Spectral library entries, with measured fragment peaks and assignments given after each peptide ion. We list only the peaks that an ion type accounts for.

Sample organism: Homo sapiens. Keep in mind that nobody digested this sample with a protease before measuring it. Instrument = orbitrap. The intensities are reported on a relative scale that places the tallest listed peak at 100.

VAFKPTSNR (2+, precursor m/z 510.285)
peak 72.0810 7 <imm(V)>
peak 74.0611 2 <imm(T)>
peak 84.0818 6 <imm(K-NH3)>
peak 112.0875 1 <imm(R-NH3)>
peak 120.0812 14 <imm(F)>
peak 143.1182 6 <a2>
peak 171.1132 10 <b2>
peak 175.1197 7 <y1>
peak 189.0878 1 <int(TS)>
peak 276.1714 17 <int(FK)>
peak 318.1824 2 <b3>
peak 347.2085 1 <int(AFK)>
peak 477.2439 2 <y4>
peak 501.2873 1 <p-H2O 2+>
peak 501.7755 3 <p-NH3 2+>
peak 556.2825 3 <y5-H2O>
peak 557.2698 4 <y5-NH3>
peak 574.2954 100 <y5>
peak 685.3693 2 <y6-NH3>
peak 702.3934 22 <y6>
peak 849.4586 20 <y7>
peak 920.4907 13 <y8>
peak 1019.5684 66 <p>
How sure: almost certain, 99%